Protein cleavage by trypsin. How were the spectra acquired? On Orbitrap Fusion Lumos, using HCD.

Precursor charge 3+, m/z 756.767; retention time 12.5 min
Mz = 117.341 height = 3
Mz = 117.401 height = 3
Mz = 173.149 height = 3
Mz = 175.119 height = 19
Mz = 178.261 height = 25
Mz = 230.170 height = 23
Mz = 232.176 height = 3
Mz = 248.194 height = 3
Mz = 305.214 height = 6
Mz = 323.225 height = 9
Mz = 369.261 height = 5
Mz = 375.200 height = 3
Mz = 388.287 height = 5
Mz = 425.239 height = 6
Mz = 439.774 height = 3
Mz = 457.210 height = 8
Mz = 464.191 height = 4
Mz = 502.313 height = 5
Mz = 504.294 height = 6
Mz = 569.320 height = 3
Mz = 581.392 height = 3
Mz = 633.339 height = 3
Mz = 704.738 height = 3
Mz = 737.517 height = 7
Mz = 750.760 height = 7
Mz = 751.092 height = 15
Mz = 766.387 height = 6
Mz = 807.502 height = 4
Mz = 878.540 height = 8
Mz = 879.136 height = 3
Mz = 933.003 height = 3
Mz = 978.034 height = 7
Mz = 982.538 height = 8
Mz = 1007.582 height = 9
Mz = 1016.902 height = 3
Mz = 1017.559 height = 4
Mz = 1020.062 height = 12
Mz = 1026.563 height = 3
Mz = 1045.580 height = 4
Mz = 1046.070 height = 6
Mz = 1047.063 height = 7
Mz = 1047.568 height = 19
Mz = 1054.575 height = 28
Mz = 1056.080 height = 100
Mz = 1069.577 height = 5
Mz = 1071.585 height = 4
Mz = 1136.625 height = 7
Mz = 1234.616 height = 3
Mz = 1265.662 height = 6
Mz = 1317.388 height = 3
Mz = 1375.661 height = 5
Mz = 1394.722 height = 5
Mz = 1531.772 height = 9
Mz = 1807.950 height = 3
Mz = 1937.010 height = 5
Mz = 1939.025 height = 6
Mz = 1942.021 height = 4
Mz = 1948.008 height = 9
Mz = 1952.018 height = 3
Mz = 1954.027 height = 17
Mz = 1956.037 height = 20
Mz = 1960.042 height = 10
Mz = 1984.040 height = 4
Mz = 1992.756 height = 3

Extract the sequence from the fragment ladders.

The precursor at m/z 756.767 with charge 3+ has a neutral mass of 2267.279 Da.

y ladder, starting at 19.018 for water plus a proton, read from the C-terminus:
y1 175.119: +156.101 = R
y3 375.200: +200.081 = a gap (could be A + E, in either order)
y4 807.502: +432.302 = K(+304.21)
y5 878.540: +71.038 = A
y6 1007.582: +129.042 = E
y7 1136.625: +129.043 = E
y8 1265.662: +129.037 = E
y9 1394.722: +129.060 = E
y10 1531.772: +137.050 = H
Intact peptide (MH+) less the final y ion: 736.51 = K(+304.21) with the terminal +304.21

Result: [+304.2071]-K[+304.2071]HEEEEAK[+304.2071][200.081]R, incomplete where a mass is shown.

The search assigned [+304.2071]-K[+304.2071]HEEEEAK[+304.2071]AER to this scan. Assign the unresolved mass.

The gap of 200.081 is AE, calculated 200.080.
The peptide's calculated mass is 2267.269 Da.

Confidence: confident
Assignments: {"175.119": "y1", "751.092": "parent-17^3+", "1531.772": "y10", "1007.582": "y6", "878.540": "y5", "737.517": "b1", "750.760": "parent-18^3+", "1136.625": "y7", "766.387": "y10^2+", "305.214": "cleaved tag", "1265.662": "y8", "504.294": "y6^2+", "369.261": "b1^2+", "1394.722": "y9", "502.313": "b3^2+", "807.502": "y4", "633.339": "y8^2+", "439.774": "y5^2+", "375.200": "y3"}